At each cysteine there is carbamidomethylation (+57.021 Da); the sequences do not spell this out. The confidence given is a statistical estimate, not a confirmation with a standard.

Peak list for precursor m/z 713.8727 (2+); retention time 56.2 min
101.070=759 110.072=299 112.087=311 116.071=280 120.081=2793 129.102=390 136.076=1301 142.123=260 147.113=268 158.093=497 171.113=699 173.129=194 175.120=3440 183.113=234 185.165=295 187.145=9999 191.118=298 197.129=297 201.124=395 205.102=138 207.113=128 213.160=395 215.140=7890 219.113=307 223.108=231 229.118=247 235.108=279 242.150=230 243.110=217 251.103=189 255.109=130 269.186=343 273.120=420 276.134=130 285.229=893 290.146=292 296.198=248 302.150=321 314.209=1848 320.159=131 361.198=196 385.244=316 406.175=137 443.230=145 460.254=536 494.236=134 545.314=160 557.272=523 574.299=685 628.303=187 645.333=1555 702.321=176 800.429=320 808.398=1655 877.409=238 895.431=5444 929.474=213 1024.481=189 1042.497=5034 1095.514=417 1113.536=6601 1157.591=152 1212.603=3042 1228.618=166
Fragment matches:
187.145 → a2
215.140 → b2
1113.536 → y10
895.431 → y8
1042.497 → y9
175.120 → y1
1212.603 → y11
120.081 → imm(F)
314.209 → b3
808.398 → y7
645.333 → y6
136.076 → imm(Y)
171.113 → internal VA
574.299 → y5
460.254 → y4
557.272 → y10 2+
158.093 → y1-NH3
273.120 → y2-NH3
213.160 → internal LV
201.124 → internal LD-CO
385.244 → b4
112.087 → imm(R-NH3)
219.113 → internal AF
191.118 → internal AF-CO
197.129 → b2-H2O
185.165 → internal LV-CO
290.146 → y2
235.108 → internal FS
296.198 → b3-H2O
229.118 → internal LD
223.108 → internal SY-CO
243.110 → internal ANG
251.103 → internal SY
1024.481 → y9-H2O
628.303 → y6-NH3
443.230 → y4-NH3
406.175 → internal YANG
207.113 → internal FS-CO
Match: TLVAFSYANGLDR (99%)
Formula: C64H99N17O20; Cleavages seen: 10 of 12; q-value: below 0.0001; Observed mass: 1425.731 Da; Residues whose order the peaks leave open: T1-L2, G10-L11

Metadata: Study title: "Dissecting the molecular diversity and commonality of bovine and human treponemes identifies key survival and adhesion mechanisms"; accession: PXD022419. Recorded for this sample: material: cell pellet. Digestion of the proteins employed trypsin. What were the spectra measured on? Q Exactive.